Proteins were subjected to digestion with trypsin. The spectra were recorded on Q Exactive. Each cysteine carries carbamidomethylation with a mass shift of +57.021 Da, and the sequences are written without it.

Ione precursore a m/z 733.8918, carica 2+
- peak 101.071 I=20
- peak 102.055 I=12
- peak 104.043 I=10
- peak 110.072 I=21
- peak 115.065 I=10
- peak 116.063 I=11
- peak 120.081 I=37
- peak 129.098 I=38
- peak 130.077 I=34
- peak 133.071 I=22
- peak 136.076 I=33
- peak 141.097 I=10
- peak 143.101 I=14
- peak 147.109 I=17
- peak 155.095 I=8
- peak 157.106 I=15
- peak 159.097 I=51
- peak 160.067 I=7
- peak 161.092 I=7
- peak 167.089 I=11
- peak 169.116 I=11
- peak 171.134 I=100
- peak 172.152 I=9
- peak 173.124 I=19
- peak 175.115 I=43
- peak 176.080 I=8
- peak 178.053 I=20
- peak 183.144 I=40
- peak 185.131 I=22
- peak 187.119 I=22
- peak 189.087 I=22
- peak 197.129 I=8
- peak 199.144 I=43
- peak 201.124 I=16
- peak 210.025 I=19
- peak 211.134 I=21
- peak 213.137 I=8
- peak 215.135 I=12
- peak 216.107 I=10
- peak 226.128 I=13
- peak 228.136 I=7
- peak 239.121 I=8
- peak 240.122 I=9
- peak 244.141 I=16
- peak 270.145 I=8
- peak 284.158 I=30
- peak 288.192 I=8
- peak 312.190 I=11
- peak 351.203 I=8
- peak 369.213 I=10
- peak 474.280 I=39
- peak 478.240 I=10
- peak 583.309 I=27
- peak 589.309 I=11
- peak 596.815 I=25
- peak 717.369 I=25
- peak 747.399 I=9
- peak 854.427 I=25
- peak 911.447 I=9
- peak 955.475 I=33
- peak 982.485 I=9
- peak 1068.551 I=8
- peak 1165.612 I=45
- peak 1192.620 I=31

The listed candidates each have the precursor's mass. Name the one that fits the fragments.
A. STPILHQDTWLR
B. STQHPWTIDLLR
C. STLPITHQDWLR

C

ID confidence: 99%
What each peak is: 101.071 (immonium Q); 110.072 (immonium H); 161.092 (a2); 189.087 (b2); 284.158 (b3-H2O); 312.190 (internal TLP); 474.280 (y3); 478.240 (y7^2+); 583.309 (y9^2+); 589.309 (y4); 717.369 (y5); 854.427 (y6); 955.475 (y7); 1068.551 (y8); 1165.612 (y9)